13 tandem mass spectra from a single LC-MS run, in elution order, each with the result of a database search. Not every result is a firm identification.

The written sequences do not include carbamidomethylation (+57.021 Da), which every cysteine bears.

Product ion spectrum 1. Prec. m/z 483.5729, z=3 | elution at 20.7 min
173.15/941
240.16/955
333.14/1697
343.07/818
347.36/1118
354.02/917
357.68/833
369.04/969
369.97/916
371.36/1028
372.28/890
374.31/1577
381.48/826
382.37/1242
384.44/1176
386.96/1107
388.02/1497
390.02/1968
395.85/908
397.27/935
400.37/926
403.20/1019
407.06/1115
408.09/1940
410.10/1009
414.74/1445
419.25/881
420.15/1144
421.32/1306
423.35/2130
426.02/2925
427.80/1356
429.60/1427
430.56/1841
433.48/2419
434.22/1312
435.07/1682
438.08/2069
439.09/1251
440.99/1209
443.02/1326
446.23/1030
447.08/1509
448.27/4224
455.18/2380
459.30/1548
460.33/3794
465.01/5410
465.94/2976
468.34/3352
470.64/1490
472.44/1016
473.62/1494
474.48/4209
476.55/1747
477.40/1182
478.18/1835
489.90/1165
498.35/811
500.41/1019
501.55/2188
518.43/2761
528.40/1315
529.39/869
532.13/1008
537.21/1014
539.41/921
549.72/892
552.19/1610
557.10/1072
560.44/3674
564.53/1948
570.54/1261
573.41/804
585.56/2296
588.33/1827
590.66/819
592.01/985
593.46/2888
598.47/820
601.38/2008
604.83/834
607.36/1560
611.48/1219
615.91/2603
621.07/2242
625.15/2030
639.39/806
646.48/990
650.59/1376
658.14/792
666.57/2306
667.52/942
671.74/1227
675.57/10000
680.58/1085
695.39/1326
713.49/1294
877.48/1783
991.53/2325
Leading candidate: VTEKNCEQLAEK
Estimated probability: 80%
Also possible: none in contention
Peak labels:
y3 347.36
y4 460.33
y5 588.33
y7 877.48
y8 991.53
y9^2 560.44
y11^2 675.57
a2 173.15

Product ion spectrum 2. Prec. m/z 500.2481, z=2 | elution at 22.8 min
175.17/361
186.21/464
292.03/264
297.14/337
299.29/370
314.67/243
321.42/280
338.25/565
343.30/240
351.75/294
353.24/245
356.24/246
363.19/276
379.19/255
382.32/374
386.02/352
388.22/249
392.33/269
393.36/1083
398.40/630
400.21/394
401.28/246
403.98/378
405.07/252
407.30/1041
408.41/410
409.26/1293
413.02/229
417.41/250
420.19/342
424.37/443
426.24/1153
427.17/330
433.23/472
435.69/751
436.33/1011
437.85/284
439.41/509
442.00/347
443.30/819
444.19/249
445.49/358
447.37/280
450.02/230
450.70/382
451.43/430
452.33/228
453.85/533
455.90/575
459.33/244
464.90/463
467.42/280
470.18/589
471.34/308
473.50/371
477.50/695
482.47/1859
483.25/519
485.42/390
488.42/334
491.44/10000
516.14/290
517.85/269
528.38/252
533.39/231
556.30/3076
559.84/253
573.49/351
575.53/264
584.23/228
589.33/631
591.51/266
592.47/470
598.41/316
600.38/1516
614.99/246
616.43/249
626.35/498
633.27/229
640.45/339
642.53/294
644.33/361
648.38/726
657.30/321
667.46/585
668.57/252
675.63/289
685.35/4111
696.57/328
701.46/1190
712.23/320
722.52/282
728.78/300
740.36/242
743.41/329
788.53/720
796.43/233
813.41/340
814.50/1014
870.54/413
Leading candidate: EGKEFAYR
Estimated probability: 95%
Also possible: none in contention
PTMs: none | Share of listed intensity explained: 38% | Order not fixed by the main ion series: none
Peak labels:
y1 175.17
y2 338.25
y3 409.26
y4 556.30
y5 685.35
y6 813.41
y6^2 407.30
y7 870.54
b3-H2O 297.14
b4-H2O 426.24
b6-H2O 644.33
precursor-H2O^2 491.44

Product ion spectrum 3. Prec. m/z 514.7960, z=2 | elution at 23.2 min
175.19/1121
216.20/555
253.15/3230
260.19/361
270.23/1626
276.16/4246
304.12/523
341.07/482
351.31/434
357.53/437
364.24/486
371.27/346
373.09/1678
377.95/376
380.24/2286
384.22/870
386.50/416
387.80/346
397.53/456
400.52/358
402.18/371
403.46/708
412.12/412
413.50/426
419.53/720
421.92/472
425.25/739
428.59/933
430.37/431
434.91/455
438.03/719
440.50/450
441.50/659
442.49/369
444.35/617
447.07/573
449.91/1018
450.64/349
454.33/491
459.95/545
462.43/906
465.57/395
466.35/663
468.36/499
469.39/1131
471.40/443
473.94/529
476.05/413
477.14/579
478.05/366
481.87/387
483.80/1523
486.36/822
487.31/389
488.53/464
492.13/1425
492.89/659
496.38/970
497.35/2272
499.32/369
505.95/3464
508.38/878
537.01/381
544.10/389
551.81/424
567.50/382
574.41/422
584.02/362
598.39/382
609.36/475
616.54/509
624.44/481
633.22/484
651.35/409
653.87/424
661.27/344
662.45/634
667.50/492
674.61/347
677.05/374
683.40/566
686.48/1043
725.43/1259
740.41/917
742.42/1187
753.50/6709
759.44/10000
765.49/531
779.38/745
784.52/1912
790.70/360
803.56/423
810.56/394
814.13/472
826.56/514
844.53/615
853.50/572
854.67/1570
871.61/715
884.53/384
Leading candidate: LRPSLGETR
Estimated probability: 90%
Also possible: none in contention
PTMs: none | Share of listed intensity explained: 42% | Order not fixed by the main ion series: L1-R2
Peak labels:
y1 175.19
y2 276.16
y4 462.43
y6 662.45
y7 759.44
y7^2 380.24
b2 270.23
b4 454.33
b5 567.50
b6 624.44
b7 753.50
b8 854.67
y7-NH3 742.42
b2-NH3 253.15
precursor-H2O^2 505.95

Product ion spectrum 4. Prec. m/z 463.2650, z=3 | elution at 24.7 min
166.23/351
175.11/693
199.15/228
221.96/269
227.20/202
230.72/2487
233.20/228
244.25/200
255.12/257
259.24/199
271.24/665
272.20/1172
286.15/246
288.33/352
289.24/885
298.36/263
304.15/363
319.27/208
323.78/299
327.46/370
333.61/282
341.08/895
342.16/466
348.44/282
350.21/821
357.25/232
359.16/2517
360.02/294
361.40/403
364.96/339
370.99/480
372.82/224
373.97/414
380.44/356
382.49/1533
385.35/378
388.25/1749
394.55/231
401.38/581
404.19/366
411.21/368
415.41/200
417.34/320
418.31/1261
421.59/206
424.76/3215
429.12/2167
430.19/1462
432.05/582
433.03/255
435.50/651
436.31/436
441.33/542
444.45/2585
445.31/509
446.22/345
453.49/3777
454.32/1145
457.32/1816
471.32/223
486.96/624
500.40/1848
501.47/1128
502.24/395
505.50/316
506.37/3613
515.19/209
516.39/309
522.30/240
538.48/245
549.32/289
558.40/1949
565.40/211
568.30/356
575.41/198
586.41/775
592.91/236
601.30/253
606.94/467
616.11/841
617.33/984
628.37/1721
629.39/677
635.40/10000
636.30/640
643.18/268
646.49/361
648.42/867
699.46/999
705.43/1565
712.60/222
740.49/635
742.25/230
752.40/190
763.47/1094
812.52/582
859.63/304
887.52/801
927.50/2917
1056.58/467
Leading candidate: VRKDSPGFIVNR
Estimated probability: 98%
Also possible: none in contention
PTMs: none | Share of listed intensity explained: 16% | Order not fixed by the main ion series: V1-S5
Peak labels:
y1 175.11
y2 289.24
y3 388.25
y5 648.42
y6 705.43
b5 586.41
b7 740.49
b8 887.52
b8^2 444.45
y2-NH3 272.20
precursor-H2O^3 457.32

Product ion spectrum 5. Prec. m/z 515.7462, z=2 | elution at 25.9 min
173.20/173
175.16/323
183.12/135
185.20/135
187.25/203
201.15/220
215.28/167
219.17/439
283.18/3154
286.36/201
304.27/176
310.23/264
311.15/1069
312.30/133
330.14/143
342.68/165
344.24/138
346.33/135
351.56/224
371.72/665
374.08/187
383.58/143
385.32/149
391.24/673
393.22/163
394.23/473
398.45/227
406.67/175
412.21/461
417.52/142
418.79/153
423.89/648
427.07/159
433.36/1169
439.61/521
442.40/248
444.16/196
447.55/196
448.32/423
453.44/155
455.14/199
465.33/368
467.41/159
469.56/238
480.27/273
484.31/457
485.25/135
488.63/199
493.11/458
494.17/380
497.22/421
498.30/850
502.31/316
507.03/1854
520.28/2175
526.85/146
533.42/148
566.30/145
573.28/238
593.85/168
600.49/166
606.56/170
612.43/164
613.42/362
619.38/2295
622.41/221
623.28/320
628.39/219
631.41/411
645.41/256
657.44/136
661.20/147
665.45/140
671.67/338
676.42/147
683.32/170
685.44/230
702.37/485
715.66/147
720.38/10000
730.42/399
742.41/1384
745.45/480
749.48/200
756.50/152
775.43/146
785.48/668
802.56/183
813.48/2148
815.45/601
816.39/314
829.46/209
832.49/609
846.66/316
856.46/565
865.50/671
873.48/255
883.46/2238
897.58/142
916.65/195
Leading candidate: FYTVESER
Estimated probability: 98%
Also possible: none in contention
PTMs: none | Share of listed intensity explained: 54% | Order not fixed by the main ion series: S6-E7
Peak labels:
y1 175.16
y3 391.24
y4 520.28
y5 619.38
y5^2 310.23
y6 720.38
y7 883.46
b2 311.15
b3 412.21
b7 856.46
y4-H2O 502.31
y6-H2O 702.37
y7-H2O 865.50
y7-H2O^2 433.36
b3-H2O 394.23
b5-H2O 622.41
a2 283.18
precursor-H2O^2 507.03

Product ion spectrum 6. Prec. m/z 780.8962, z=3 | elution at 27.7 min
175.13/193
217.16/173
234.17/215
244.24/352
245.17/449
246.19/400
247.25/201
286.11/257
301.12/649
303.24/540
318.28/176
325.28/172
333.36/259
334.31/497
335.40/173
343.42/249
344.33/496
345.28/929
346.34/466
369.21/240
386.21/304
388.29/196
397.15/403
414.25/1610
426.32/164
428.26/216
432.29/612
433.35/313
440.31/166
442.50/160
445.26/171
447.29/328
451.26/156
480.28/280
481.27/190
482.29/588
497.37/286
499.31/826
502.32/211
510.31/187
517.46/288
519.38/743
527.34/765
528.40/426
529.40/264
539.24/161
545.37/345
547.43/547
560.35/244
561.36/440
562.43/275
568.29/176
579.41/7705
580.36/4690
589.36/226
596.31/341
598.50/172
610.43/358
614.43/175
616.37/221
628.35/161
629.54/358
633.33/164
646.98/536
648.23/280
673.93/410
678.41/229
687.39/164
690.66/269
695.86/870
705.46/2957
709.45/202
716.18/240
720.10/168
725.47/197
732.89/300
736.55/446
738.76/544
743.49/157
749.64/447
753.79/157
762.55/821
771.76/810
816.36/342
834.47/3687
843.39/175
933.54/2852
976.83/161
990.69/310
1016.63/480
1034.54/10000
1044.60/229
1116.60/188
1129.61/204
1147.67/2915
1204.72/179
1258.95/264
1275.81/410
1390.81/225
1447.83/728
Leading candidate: unassigned

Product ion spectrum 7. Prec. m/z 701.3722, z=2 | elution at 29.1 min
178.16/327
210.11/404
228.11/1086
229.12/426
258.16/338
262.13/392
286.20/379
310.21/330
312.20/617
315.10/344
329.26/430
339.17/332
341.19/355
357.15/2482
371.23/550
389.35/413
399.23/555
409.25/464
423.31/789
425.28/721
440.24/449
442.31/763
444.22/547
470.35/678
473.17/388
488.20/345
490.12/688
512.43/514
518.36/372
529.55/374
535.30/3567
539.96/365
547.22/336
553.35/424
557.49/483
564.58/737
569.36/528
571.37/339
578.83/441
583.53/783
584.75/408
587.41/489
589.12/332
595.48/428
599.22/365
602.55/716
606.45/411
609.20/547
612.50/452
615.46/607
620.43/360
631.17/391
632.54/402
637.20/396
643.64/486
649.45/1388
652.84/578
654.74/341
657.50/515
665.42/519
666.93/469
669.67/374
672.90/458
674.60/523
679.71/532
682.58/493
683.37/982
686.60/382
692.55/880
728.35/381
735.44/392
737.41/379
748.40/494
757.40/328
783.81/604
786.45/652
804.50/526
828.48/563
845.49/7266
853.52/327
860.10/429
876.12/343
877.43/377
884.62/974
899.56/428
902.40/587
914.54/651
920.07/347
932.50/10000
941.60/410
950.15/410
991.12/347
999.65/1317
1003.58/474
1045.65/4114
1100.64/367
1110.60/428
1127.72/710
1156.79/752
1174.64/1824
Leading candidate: AGVEISPVNPQYK
Estimated probability: 99%
Also possible: none in contention
PTMs: none | Share of listed intensity explained: 49% | Order not fixed by the main ion series: A1-V3, P10-Q11, Y12-K13
Peak labels:
y2 310.21
y4 535.30
y5 649.45
y6 748.40
y7 845.49
y8 932.50
y9 1045.65
y10 1174.64
b3 228.11
b4 357.15
b5 470.35
y7-NH3 828.48
y8-H2O 914.54
b3-H2O 210.11
b4-H2O 339.17
b8-H2O 735.44
a4 329.26
a5 442.31
precursor-H2O^2 692.55

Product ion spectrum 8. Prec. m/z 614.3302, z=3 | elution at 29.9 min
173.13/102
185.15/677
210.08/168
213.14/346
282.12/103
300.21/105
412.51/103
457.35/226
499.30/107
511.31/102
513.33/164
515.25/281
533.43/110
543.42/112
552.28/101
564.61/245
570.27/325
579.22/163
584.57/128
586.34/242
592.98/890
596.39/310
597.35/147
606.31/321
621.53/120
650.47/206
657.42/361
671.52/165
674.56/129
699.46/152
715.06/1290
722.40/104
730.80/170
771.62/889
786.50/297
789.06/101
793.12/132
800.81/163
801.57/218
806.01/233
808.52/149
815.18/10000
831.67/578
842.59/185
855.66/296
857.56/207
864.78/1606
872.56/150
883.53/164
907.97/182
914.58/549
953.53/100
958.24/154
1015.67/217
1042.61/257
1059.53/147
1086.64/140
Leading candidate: not identified

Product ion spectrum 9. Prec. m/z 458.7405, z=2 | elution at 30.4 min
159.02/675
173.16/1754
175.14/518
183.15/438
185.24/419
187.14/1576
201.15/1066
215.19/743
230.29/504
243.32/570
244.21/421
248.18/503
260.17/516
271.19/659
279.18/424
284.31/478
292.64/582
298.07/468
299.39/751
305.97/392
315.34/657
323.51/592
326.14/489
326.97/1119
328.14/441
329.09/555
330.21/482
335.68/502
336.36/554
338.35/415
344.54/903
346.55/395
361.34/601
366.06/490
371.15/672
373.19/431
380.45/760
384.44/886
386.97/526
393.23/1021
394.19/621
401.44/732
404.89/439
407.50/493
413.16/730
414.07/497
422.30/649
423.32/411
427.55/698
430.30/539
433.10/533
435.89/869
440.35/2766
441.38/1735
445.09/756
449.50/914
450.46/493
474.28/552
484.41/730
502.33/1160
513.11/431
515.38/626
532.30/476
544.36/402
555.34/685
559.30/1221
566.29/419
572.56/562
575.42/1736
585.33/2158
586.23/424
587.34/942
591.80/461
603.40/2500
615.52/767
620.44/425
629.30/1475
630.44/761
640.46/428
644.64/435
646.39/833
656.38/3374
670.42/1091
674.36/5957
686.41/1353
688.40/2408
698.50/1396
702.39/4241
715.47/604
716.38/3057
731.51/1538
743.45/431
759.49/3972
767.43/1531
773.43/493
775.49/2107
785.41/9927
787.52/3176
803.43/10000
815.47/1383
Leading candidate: unidentified

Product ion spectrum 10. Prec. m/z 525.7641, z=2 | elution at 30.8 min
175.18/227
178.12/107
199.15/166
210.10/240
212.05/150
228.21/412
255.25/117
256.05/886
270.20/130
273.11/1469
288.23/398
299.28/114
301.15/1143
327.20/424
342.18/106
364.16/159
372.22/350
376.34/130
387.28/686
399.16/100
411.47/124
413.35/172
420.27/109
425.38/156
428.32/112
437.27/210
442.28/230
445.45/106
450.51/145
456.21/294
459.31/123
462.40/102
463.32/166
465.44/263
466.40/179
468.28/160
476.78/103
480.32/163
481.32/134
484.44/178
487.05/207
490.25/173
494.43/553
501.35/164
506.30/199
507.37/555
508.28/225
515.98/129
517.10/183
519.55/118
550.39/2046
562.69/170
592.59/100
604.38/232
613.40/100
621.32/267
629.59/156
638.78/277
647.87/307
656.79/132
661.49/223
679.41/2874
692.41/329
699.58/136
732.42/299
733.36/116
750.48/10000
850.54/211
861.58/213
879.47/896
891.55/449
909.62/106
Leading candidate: GKDADEFIR
Estimated probability: 35%
Also possible: none in contention
Peak labels:
y1 175.18
y2 288.23
y5 679.41
y6 750.48
b3 301.15
b4 372.22
y5-H2O 661.49
y6-H2O 732.42
a3 273.11

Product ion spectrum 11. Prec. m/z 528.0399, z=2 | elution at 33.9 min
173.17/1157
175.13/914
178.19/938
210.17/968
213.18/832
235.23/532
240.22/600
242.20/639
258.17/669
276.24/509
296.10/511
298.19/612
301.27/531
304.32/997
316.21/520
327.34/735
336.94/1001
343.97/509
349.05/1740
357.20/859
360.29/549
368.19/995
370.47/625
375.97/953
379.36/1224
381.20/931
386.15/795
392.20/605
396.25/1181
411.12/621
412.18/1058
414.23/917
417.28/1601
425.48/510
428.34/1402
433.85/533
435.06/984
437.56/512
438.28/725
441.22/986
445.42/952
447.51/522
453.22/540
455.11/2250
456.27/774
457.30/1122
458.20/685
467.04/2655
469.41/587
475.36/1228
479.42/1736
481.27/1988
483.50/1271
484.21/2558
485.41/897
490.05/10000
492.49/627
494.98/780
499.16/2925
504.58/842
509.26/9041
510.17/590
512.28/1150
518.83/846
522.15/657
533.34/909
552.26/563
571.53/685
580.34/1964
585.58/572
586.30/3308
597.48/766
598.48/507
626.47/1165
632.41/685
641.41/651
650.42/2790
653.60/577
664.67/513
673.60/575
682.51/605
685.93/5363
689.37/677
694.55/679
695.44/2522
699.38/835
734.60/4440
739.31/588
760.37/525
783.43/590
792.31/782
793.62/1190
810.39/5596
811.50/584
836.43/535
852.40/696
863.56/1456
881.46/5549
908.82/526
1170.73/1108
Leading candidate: no reliable match

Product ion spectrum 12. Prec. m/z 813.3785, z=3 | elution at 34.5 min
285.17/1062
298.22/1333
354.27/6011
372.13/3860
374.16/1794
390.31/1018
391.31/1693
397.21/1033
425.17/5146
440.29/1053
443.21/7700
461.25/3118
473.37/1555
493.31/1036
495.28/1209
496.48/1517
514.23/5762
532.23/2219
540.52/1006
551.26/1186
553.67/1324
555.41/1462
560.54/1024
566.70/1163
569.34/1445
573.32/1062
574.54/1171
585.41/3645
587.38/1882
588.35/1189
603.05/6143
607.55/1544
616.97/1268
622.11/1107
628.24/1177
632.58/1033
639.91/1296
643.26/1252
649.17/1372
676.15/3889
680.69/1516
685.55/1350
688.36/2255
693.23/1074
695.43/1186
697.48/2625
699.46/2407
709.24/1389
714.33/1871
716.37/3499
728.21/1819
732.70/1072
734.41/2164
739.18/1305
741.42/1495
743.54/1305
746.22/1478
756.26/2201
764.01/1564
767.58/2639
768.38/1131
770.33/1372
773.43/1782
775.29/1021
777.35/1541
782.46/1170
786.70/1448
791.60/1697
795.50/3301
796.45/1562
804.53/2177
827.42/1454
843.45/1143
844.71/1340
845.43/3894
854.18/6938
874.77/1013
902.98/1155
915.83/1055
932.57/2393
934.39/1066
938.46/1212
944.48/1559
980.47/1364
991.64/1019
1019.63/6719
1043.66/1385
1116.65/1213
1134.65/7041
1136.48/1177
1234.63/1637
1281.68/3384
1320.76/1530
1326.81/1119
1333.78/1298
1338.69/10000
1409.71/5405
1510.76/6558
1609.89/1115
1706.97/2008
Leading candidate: unidentified

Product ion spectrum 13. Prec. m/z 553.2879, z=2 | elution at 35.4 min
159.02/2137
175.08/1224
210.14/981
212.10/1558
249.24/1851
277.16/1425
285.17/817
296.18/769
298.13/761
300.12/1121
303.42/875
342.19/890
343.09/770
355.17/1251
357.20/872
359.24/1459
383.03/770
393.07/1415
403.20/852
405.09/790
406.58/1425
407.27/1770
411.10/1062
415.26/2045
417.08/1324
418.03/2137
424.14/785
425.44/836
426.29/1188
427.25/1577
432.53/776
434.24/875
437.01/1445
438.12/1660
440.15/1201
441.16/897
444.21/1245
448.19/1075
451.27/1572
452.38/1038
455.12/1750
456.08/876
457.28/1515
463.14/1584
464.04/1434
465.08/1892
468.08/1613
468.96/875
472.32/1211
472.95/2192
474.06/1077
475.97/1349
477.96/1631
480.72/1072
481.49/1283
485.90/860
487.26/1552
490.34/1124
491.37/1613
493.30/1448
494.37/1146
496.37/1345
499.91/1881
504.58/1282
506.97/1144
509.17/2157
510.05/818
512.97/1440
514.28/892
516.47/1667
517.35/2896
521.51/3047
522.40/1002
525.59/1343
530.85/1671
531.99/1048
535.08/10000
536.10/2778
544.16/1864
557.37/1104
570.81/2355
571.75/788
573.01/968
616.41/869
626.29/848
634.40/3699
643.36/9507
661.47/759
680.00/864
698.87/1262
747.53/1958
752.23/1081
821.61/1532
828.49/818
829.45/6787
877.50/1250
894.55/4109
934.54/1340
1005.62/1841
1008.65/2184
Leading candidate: unknown

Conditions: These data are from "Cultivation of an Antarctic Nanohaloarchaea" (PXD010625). Experimental condition: run type: fraction series; organism: Candidatus Nanohaloarchaeum antarcticus with Halorubrum lacusprofundi (enrichment co-culture); material: cells (whole cell protein extract); extract: SDS-PAGE gel slice, in-gel trypsin digest; fraction: gel slice 175-315 kDa. The proteins underwent trypsin digestion. The instrument used was Orbitrap Fusion Lumos. Fragments were measured at unit resolution, so match them within 0.5 m/z.